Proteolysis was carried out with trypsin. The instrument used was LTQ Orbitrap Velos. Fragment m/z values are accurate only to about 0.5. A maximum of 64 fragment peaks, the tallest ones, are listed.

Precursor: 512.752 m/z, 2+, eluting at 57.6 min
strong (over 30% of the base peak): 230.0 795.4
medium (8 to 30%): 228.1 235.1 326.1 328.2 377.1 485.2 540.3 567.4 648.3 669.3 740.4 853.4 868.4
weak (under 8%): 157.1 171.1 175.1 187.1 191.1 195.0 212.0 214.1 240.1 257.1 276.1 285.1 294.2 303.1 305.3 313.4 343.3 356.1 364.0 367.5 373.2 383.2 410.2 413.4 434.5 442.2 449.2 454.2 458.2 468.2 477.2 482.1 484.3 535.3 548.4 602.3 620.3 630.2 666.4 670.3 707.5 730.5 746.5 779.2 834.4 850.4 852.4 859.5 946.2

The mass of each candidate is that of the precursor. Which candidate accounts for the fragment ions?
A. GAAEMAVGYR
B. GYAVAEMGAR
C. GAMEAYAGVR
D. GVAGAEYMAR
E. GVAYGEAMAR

D, that is, GVAGAEYMAR.

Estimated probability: 0.99
Assignments: 175.1 = y1, 377.1 = y3, 540.3 = y4, 669.3 = y5, 740.4 = y6, 868.4 = y8, 484.3 = y9(2+), 228.1 = b3, 285.1 = b4, 356.1 = b5, 485.2 = b6, 648.3 = b7, 326.1 = y5-18(2+), 257.1 = a4, 328.2 = a5, 620.3 = a7, 670.3 = y5 iso1